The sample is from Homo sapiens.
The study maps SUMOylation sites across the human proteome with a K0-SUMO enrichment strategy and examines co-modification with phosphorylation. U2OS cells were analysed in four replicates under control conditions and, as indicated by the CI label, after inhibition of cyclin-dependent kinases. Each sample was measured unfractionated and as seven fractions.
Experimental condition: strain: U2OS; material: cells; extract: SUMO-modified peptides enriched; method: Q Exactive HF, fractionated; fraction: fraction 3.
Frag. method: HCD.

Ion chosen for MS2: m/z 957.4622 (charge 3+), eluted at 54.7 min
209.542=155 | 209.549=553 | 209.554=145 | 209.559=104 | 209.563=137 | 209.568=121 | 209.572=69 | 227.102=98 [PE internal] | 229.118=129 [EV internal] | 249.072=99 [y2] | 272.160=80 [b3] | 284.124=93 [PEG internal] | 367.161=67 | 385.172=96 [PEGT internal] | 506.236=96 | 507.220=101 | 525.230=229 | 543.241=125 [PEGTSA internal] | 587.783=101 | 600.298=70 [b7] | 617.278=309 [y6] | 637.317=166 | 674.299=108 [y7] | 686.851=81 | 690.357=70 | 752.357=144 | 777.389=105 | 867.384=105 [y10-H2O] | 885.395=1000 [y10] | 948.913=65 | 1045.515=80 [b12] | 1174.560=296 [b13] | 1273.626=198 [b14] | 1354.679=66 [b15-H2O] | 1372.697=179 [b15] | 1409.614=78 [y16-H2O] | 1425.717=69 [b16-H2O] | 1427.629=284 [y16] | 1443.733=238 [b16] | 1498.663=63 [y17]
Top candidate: LASPSGSTSSGLEVVAPEGTSAPGGGPGTLDD [0.90]
Mods: none
Chemical formula: C119H192N32O50
Matched intensity: 61%
Backbone bonds with an ion: 11 of 31
Protein match: Transcription intermediary factor 1-beta (TRIM28, Q13263)
Position in protein: 592-623
Species: Homo sapiens
Measured neutral mass: 2869.365 Da
Residues whose order the peaks leave open: L1-S3, P4-S7, T8-L12, P17-A22, P23-G25, P27-L30